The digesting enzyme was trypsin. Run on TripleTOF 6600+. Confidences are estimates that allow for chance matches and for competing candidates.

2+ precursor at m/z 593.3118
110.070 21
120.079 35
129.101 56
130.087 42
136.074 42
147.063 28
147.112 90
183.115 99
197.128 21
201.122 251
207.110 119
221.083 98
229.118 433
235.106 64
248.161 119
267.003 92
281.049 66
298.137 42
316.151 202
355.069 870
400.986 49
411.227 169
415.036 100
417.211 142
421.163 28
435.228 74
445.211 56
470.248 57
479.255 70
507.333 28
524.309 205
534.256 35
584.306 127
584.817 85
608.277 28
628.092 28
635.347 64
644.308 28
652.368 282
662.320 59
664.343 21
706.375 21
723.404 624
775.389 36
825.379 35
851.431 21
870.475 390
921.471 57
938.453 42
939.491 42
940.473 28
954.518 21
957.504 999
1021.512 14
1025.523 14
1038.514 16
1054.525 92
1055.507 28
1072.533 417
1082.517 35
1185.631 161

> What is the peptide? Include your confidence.
LDSFAQLYTK (high, 99%)

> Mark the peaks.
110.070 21 unknown
120.079 35 immonium F
129.101 56 y1-H2O+
130.087 42 y1-NH3+
136.074 42 immonium Y
147.063 28 unknown
147.112 90 y1+
183.115 99 unknown
197.128 21 unknown
201.122 251 a2+
207.110 119 unknown
221.083 98 unknown
229.118 433 b2+
235.106 64 unknown
248.161 119 y2+
267.003 92 unknown
281.049 66 unknown
298.137 42 b3-H2O+
316.151 202 b3+
355.069 870 unknown
400.986 49 unknown
411.227 169 y3+
415.036 100 unknown
417.211 142 unknown
421.163 28 unknown
435.228 74 unknown
445.211 56 b4-H2O+
470.248 57 y8-H2O++
479.255 70 y8++
507.333 28 unknown
524.309 205 y4+
534.256 35 b5+
584.306 127 parent-H2O++
584.817 85 unknown
608.277 28 unknown
628.092 28 unknown
635.347 64 y5-NH3+
644.308 28 b6-H2O+
652.368 282 y5+
662.320 59 b6+
664.343 21 unknown
706.375 21 y6-NH3+
723.404 624 y6+
775.389 36 b7+
825.379 35 unknown
851.431 21 unknown
870.475 390 y7+
921.471 57 unknown
938.453 42 b8+
939.491 42 y8-H2O+
940.473 28 y8-NH3+
954.518 21 unknown
957.504 999 y8+
1021.512 14 b9-H2O+
1025.523 14 unknown
1038.514 16 unknown
1054.525 92 y9-H2O+
1055.507 28 y9-NH3+
1072.533 417 y9+
1082.517 35 unknown
1185.631 161 unknown